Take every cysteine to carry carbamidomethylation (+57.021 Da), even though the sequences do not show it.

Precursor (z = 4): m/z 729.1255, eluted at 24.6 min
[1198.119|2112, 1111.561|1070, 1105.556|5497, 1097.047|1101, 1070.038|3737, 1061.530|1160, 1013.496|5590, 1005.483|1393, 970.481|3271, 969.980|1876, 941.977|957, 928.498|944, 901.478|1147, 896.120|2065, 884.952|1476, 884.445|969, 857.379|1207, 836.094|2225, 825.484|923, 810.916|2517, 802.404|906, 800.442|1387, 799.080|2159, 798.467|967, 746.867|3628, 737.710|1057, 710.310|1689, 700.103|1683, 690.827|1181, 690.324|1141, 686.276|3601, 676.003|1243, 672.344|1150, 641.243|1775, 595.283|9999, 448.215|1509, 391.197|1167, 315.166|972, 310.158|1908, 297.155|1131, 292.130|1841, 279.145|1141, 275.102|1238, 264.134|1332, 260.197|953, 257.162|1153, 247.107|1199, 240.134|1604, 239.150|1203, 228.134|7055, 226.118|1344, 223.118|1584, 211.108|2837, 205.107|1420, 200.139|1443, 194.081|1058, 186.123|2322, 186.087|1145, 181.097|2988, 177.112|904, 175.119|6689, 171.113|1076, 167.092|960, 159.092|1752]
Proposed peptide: VQYQGKALSGNFKLTRQHFDFGTDR (prob. 99%)
Modified residues: none
Chemical formula: C130H197N39O38
Calculated mass: 2912.4682 Da
Intensity explained: 66%
Neutral mass: 2912.473 Da
Peak labels: y1 = 175.119 | QG internal = 186.087 | GK internal = 186.123 | a2 = 200.139 | b2-NH3 = 211.108 | b2 = 228.134 | GKA internal = 257.162 | QY-CO internal = 264.134 | QY internal = 292.130 | b3 = 391.197 | y4 = 448.215 | y5 = 595.283 | y23^4+ = 672.344 | y17^3+ = 676.003 | y11^2+ = 690.324 | y11^2+ isotope = 690.827 | y6 = 710.310 | y12^2+ = 746.867 | y21^3+ = 799.080 | y13-NH3^2+ = 802.404 | y13^2+ = 810.916 | y7 = 857.379 | y14^2+ = 884.445 | y14^2+ isotope = 884.952 | y23^3+ = 896.120 | y16^2+ = 969.980 | y16^2+ isotope = 970.481 | y17^2+ = 1013.496 | y18-NH3^2+ = 1061.530 | y18^2+ = 1070.038 | y19-NH3^2+ = 1097.047 | y19^2+ = 1105.556 | y21^2+ = 1198.119

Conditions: Organism(s): Drosophila melanogaster. Experimental condition: material: ovary; genotype: transgenic Zucchini-TurboID; treatment: bait: Zucchini-TurboID; extract: streptavidin-enriched biotinylated peptides. Protease for the digest: trypsin. Instrument and fragmentation method: Orbitrap Eclipse, HCD.